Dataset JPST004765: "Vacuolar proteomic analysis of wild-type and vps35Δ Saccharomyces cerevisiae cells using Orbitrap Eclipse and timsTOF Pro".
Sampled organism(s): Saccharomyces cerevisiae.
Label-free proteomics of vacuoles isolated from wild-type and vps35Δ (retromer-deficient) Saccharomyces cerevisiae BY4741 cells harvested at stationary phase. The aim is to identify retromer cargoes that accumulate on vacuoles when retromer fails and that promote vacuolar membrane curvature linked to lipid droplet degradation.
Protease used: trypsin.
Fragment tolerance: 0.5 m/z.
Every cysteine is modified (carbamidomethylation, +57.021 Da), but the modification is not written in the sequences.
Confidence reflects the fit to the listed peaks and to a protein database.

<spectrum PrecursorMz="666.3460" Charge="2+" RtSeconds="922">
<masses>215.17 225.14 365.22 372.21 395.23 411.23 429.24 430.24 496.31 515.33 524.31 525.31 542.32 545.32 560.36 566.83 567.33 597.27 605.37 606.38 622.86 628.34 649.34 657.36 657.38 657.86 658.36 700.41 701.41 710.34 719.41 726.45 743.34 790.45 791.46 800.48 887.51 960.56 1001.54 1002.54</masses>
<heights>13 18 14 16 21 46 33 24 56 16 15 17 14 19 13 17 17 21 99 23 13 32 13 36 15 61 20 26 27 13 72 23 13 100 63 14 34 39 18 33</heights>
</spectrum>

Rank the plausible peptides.
  ELEGIANPIM(+15.99)TK (0.99)

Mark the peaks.
215.17 a(2) | 225.14 b(2)-H2O | 372.21 b(3) | 395.23 y(3) | 411.23 b(4)-H2O | 429.24 b(4) | 524.31 b(5)-H2O | 525.31 b(5)-NH3 | 542.32 b(5) | 545.32 y(10) 2+ | 605.37 y(5) | 606.38 y(5) iso1 | 657.36 precursor-H2O 2+ | 701.41 y(6)-H2O | 710.34 b(7)-NH3 | 719.41 y(6) | 790.45 y(7) | 791.46 y(7) iso1 | 960.56 y(9)

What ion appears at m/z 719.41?
It is y(6) at m/z 719.41: the last 6 residues (NPIMTK), charge 1+.